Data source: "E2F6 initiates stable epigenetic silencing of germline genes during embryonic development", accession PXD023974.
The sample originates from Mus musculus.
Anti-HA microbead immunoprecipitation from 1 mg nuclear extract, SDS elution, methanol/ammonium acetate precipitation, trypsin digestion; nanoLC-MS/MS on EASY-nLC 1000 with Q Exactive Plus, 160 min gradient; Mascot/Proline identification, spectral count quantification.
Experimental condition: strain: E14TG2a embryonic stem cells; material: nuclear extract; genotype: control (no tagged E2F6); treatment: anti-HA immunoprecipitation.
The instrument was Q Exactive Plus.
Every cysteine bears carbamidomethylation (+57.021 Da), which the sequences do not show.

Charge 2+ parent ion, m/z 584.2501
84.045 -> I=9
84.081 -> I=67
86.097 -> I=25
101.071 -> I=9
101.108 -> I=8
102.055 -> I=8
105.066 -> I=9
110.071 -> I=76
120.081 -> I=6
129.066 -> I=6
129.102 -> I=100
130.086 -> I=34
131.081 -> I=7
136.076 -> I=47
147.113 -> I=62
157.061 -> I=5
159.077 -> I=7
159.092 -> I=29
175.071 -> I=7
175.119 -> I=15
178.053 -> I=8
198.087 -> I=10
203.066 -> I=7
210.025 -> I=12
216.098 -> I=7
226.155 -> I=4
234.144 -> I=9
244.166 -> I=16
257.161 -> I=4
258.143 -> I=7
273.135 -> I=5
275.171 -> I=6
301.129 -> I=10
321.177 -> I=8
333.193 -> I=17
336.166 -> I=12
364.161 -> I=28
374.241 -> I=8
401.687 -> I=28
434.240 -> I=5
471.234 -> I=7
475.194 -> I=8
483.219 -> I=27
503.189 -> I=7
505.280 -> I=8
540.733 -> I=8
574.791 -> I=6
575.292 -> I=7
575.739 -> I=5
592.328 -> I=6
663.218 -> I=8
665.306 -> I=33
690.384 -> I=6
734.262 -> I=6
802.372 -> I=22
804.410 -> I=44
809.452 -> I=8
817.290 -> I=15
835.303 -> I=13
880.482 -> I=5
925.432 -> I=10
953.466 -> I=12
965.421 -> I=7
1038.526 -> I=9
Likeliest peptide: SDYHCATWK (high)
PTMs: only the fixed ones
Calculated mass: 1166.4815 Da
Mass error: +3.6 ppm
Share of listed intensity explained: 65%
Protein match: TATA box-binding protein-associated factor RNA polymerase I subunit C (Taf1c, Q6PDZ2)
Location: 287-295
Species: Mus musculus
Stretches of unproven order: none
Identified fragments:
84.045 -> I=9 <unassigned>
84.081 -> I=67 <imm. K-NH3>
86.097 -> I=25 <unassigned>
101.071 -> I=9 <unassigned>
101.108 -> I=8 <imm. K>
102.055 -> I=8 <unassigned>
105.066 -> I=9 <unassigned>
110.071 -> I=76 <imm. H>
120.081 -> I=6 <unassigned>
129.066 -> I=6 <unassigned>
129.102 -> I=100 <y1-H2O>
130.086 -> I=34 <y1-NH3>
131.081 -> I=7 <unassigned>
136.076 -> I=47 <imm. Y>
147.113 -> I=62 <y1>
157.061 -> I=5 <unassigned>
159.077 -> I=7 <unassigned>
159.092 -> I=29 <imm. W>
175.071 -> I=7 <a2>
175.119 -> I=15 <unassigned>
178.053 -> I=8 <unassigned>
198.087 -> I=10 <unassigned>
203.066 -> I=7 <b2>
210.025 -> I=12 <unassigned>
216.098 -> I=7 <unassigned>
226.155 -> I=4 <unassigned>
234.144 -> I=9 <unassigned>
244.166 -> I=16 <unassigned>
257.161 -> I=4 <unassigned>
258.143 -> I=7 <unassigned>
273.135 -> I=5 <internal YH-CO>
275.171 -> I=6 <unassigned>
301.129 -> I=10 <internal YH>
321.177 -> I=8 <unassigned>
333.193 -> I=17 <y2>
336.166 -> I=12 <unassigned>
364.161 -> I=28 <unassigned>
374.241 -> I=8 <unassigned>
401.687 -> I=28 <y6 2+>
434.240 -> I=5 <y3>
471.234 -> I=7 <unassigned>
475.194 -> I=8 <a4>
483.219 -> I=27 <y7 2+>
503.189 -> I=7 <b4>
505.280 -> I=8 <y4>
540.733 -> I=8 <y8 2+>
574.791 -> I=6 <unassigned>
575.292 -> I=7 <unassigned>
575.739 -> I=5 <precursor-NH3 2+>
592.328 -> I=6 <unassigned>
663.218 -> I=8 <b5>
665.306 -> I=33 <y5>
690.384 -> I=6 <unassigned>
734.262 -> I=6 <b6>
802.372 -> I=22 <y6>
804.410 -> I=44 <unassigned>
809.452 -> I=8 <unassigned>
817.290 -> I=15 <b7-H2O>
835.303 -> I=13 <b7>
880.482 -> I=5 <unassigned>
925.432 -> I=10 <unassigned>
953.466 -> I=12 <unassigned>
965.421 -> I=7 <y7>
1038.526 -> I=9 <unassigned>